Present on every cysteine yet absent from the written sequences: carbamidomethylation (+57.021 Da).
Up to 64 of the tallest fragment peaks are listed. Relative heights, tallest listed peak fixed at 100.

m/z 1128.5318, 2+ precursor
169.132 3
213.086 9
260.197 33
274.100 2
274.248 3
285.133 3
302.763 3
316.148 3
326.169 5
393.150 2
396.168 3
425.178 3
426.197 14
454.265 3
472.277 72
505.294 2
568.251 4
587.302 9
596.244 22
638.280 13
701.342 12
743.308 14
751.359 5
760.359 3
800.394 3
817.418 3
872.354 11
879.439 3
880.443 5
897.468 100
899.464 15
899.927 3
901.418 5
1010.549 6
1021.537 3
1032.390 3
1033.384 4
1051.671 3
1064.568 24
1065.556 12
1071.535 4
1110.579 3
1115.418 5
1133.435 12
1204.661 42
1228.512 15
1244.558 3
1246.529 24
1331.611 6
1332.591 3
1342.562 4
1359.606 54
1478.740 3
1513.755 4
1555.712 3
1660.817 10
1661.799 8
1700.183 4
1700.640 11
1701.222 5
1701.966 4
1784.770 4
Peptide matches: {"DGQSAHFECTLIPVNDPDLK": "99%"}
Modified residues: only the fixed ones; Formula: C97H150N26O34S; Matched intensity: 70%; Backbone bonds with an ion: 11 of 19; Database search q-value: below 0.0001; From protein: Titin (sls, Q9I7U4); Location: 3144-3163; Protein's organism: Drosophila melanogaster; Neutral mass: 2255.049 Da
Annotated peaks:
213.086 → internal-DP
260.197 → y2
285.133 → internal-HF
326.169 → internal-PDL
426.197 → internal-PVND
454.265 → y4-H2O
472.277 → y4
587.302 → y5
596.244 → b6
638.280 → internal-PVNDPD
701.342 → y6
743.308 → b7
872.354 → b8
880.443 → y8-NH3
897.468 → y8
1010.549 → y9
1032.390 → b9
1115.418 → b10-H2O
1133.435 → b10
1228.512 → b11-H2O
1246.529 → b11
1331.611 → a12
1342.562 → b12-NH3
1359.606 → b12
1513.755 → y13
1555.712 → b14
1660.817 → y14
1784.770 → b16

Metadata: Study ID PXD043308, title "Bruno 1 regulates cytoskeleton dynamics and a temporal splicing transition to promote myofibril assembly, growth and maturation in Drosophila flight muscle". Organism of origin: Drosophila melanogaster. Sample conditions: material: flight muscle. Peptides were produced with trypsin as the protease. Instrument: Q Exactive HF (fragmentation by HCD).